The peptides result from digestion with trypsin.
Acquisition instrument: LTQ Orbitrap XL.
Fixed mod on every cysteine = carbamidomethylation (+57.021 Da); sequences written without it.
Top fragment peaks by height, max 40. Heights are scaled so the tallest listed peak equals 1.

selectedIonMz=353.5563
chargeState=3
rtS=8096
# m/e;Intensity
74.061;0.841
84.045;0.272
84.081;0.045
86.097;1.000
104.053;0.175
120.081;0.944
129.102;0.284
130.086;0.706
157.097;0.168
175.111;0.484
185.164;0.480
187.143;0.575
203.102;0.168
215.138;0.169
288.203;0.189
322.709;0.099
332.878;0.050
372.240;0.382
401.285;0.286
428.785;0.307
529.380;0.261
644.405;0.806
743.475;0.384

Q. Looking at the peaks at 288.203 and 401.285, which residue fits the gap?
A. The difference is 113.082, which corresponds to leucine or isoleucine (L/I), residue mass 113.084.

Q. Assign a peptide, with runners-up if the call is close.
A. TTLVDKLLR
Conf.: 99%

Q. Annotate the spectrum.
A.
mz,ion
74.061,a1
84.081,immonium K-NH3
86.097,immonium L/I
187.143,int. TL-CO
203.102,b2
215.138,int. TL
288.203,y2
322.709,y5++
372.240,y6++
401.285,y3
428.785,y7++
529.380,y4
644.405,y5
743.475,y6

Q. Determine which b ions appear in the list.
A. b2.